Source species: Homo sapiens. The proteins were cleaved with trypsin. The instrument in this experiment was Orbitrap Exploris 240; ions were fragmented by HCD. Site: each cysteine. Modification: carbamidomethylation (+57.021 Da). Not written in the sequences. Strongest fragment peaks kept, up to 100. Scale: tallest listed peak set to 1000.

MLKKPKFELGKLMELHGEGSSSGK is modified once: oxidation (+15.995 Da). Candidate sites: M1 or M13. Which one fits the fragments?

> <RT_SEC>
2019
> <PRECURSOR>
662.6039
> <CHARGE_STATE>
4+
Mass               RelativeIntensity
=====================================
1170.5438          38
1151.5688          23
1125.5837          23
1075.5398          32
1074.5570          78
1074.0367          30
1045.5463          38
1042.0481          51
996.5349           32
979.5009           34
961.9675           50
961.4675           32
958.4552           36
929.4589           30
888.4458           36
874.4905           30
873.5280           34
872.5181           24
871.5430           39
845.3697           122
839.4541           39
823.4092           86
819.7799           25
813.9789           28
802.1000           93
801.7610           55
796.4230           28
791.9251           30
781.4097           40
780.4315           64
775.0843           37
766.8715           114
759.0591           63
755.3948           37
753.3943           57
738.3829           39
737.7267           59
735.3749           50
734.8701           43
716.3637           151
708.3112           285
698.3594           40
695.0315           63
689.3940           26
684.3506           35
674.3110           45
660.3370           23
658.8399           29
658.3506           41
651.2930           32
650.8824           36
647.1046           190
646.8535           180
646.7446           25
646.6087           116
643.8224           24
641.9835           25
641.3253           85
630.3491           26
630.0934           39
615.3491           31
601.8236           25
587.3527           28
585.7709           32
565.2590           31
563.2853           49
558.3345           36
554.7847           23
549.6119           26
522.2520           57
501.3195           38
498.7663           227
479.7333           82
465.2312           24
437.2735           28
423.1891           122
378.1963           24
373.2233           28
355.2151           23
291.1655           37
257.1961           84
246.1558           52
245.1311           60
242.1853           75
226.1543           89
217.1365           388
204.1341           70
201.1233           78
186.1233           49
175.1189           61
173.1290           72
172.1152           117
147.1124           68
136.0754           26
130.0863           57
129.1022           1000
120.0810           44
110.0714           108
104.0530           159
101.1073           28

M13 bears the modification, and the peptide is MLKKPKFELGKLM(ox)ELHGEGSSSGK. It is M13, and not M1, that fits y20+++ at 716.3637, y15++ at 766.8715 and y16++ at 823.4092.

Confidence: very strong
Peak assignments: imm K 101.11; imm M 104.05; imm H 110.07; imm F 120.08; y1-H2O 129.10; y1-NH3 130.09; y1 147.11; y2-H2O 186.12; y2 204.13; a2 217.14; b2 245.13; y3 291.17; b3-H2O 355.22; b3 373.22; y4 378.20; y9++ 423.19; b7++ 437.27; y5 465.23; y10++ 479.73; b4 501.32; y6 522.25; b9++ 558.33; internal PKFEL 615.35; y7 651.29; prec-NH3++++ 658.35; y13++ 674.31; y8 708.31; y20+++ 716.36; y15-CH4SO++ 734.87; y15-CH4SO++ iso1 735.37; y21+++ 759.06; y15++ 766.87; y22+++ 801.76; y22+++ iso1 802.10; y16++ 823.41; y23+++ 839.45; y9 845.37; b7 873.53; y10 958.46; y18++ 961.47; y18++ iso1 961.97; y20-CH4SO++ 1042.05; y20++ 1074.04